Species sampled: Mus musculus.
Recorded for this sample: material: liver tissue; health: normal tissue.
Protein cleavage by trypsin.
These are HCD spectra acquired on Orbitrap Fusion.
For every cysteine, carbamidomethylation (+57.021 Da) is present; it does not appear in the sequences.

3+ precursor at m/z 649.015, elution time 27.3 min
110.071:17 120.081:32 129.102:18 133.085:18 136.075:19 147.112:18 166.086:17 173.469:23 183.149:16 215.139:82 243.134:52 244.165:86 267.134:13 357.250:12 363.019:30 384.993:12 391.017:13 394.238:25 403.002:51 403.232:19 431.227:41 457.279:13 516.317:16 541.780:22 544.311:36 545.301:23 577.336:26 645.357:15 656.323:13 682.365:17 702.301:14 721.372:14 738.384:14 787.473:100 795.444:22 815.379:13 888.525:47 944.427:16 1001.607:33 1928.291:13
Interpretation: IEGEDSAK[+114.0429]LTPIGYIPK [99%]
PTMs: a diglycine remnant of ubiquitin on K8; Molecular formula: C87H141N21O29; Calculated mass: 1944.0204 Da; Share of listed intensity explained: 59%; Bonds covered: 9 of 16; Protein: Phosphoenolpyruvate carboxykinase, cytosolic [GTP] (Pck1, Q9Z2V4); Residues: 544-560; Species: Mus musculus; Measured neutral mass: 1944.023 Da
What each peak is:
y1 147.112
y2 244.165
y3 357.250
y5 577.336
y7 787.473
y7²⁺ 394.238
y8 888.525
y9 1001.607
b2 243.134
b7 702.301
b8 944.427
y1-H2O 129.102
a2 215.139
int(PIGY) 431.227
int(K[+114.0429]LT) 457.279
int(PIGYI) 544.311
imm Y 136.075